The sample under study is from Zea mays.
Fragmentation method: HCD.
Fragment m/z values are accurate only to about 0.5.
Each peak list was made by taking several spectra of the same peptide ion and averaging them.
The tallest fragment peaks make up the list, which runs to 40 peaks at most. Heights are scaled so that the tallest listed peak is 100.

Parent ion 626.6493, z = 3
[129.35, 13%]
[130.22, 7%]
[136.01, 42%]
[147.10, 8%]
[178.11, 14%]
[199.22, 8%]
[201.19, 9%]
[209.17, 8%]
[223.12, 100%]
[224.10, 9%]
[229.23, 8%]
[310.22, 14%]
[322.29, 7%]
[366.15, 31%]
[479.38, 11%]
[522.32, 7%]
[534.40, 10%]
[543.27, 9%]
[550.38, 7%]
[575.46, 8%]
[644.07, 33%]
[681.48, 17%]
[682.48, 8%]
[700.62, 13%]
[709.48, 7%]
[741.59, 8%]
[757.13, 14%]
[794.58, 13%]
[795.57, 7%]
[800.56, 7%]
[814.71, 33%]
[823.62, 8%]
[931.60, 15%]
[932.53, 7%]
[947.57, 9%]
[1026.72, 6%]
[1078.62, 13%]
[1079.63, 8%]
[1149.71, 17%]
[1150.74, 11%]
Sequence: SYDLLHAFHLFSHYK
How sure: 0.99
Alternative assignments: -
Modifications: none | Molecular formula: C91H124N22O22 | Theoretical neutral mass: 1876.9261 Da | Backbone bonds with an ion: 12 of 14 | Stretches of unproven order: S1-Y2, S12-H13
What each peak is:
147.10 y1+ +K
310.22 y2+ +Y
534.40 y4+ +SH
681.48 y5+ +F
794.58 y6+ +L
931.60 y7+ +H
1078.62 y8+ +F
1149.71 y9+ +A
575.46 y9++
644.07 y10++ +H
700.62 y11++ +L
757.13 y12++ +L
814.71 y13++ +D
366.15 b3+ +SYD
479.38 b4+ +L
800.56 b7+ +LHA
947.57 b8+ +F
223.12 a2+
136.01 immonium Y
682.48 y5+ isotope
795.57 y6+ isotope
932.53 y7+ isotope
1079.63 y8+ isotope
1150.74 y9+ isotope